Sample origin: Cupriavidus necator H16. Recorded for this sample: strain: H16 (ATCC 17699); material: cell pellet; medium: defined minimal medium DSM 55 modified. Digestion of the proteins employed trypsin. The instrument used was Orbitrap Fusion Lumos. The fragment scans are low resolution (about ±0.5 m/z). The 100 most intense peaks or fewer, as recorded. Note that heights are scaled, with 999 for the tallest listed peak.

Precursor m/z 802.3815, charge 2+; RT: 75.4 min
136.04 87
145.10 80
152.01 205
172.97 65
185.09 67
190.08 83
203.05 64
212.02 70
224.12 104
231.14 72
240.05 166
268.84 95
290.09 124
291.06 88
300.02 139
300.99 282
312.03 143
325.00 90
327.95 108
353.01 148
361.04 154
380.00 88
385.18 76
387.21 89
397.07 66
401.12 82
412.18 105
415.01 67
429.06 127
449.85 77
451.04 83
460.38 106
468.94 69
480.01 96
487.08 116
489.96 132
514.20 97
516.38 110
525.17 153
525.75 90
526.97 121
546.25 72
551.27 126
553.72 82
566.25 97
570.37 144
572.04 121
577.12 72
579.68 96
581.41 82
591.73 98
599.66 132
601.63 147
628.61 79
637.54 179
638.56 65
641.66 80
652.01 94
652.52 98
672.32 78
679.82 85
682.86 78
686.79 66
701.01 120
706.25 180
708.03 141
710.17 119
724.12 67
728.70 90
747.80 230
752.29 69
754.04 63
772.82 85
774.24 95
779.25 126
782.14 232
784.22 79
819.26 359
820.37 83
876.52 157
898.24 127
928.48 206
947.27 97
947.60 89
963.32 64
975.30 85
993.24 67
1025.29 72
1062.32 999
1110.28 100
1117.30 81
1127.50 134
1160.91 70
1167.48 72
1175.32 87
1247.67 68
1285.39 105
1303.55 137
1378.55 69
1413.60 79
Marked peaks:
mz,ion
1062.32,y9
819.26,y7
300.99,b3
706.25,y6
361.04,y3
525.17,b5-NH3
1303.55,y11
489.96,y4
429.06,b4
898.24,b8
290.09,y2
514.20,a5
947.27,y8
1175.32,y10
820.37,y7 iso1
401.12,a4
145.10,a2
1413.60,y12-H2O
577.12,y5
172.97,b2
Proposed sequence: TAQQIDQLESEADR
P(correct): 99%
Chemical formula: C64H106N20O28
Calculated mass: 1602.7485 Da
Mass error: -0.1 ppm
Backbone bonds with an ion: 11 of 13
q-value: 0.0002
Organism: Cupriavidus necator
Observed mass: 1602.748 Da